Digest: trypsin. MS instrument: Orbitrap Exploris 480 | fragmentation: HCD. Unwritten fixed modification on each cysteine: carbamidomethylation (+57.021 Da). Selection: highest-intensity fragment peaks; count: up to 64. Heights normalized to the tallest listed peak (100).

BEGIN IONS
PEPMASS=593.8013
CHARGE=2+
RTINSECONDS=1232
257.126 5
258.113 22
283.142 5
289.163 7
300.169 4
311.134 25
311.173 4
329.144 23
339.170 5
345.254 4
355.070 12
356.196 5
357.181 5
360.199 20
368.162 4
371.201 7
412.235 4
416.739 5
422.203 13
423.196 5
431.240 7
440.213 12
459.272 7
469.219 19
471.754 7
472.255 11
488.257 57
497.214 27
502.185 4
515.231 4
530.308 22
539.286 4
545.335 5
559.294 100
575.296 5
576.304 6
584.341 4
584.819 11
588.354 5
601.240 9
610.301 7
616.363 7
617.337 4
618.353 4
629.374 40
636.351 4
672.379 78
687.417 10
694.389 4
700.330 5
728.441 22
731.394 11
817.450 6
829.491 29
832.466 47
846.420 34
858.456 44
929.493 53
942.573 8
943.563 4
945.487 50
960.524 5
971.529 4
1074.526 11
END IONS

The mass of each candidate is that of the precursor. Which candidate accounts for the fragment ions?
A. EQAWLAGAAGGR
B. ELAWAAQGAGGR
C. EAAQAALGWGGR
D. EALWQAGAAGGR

Result: A, EQAWLAGAAGGR. The matched b and y ions number 11 for A, 2 for B, 1 for C and 5 for D.

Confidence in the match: very strong, 99%
Identified fragments:
- 257.126: int. GAAG
- 258.113: b2
- 289.163: y3
- 300.169: int. WL
- 311.134: b3-H2O
- 329.144: b3
- 360.199: y4
- 431.240: y5
- 488.257: y6
- 497.214: b4-H2O
- 515.231: b4
- 559.294: y7
- 610.301: b5-H2O
- 672.379: y8
- 858.456: y9
- 929.493: y10
Further peaks fit a co-eluting peptide: LEVDDAAEVVK (2+), giving y6 616.363, y7 731.394, y8 846.420, y9 945.487, y10 1074.526